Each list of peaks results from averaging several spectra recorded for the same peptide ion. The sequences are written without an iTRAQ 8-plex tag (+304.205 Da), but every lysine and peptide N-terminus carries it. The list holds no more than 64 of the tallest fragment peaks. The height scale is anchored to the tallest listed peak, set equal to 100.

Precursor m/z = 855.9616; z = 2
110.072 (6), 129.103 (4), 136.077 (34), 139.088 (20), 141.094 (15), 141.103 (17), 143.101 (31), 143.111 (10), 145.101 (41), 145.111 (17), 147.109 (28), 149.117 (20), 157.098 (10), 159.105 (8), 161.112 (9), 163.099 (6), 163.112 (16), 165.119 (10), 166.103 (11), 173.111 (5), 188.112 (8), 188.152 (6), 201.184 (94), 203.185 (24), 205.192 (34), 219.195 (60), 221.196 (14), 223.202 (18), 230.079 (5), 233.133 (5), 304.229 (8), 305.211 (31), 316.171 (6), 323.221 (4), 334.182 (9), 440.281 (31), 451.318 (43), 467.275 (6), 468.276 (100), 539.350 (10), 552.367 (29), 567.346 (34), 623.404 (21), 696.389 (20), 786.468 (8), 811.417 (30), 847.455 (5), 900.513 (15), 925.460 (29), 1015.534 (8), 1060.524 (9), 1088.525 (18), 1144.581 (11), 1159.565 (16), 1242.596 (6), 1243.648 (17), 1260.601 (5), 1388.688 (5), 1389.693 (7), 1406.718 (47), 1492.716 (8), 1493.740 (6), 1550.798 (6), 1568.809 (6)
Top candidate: YVEDNYATK
Est. probability: 99%
PTMs: only the fixed ones
Molecular formula: C63[13C]14H119N17[15N]2O24
Calculated monoisotopic mass: 1709.9086 Da
Share of listed intensity explained: 45%
Bond coverage: 8 of 8
Protein match: Acetate kinase (ackA, P0A6A3)
Residues: 288-296
Protein's organism: Escherichia coli
Order not shown by the fragments: none
Assigned peaks: Imm-Y at 136.077, internal DN at 230.079, intact tag at 305.211, a1 at 440.281, y1 at 451.318, b1 at 468.276, a2 at 539.350, y2 at 552.367, b2 at 567.346, y3 at 623.404, b3 at 696.389, y4 at 786.468, b4 at 811.417, p-NH3++ at 847.455, y5 at 900.513, b5 at 925.460, y6 at 1015.534, a6 at 1060.524, b6 at 1088.525, y7 at 1144.581, b7 at 1159.565, b8-H2O at 1242.596, y8 at 1243.648, b8 at 1260.601

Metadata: This one is from Escherichia coli. Fragmentation | HCD.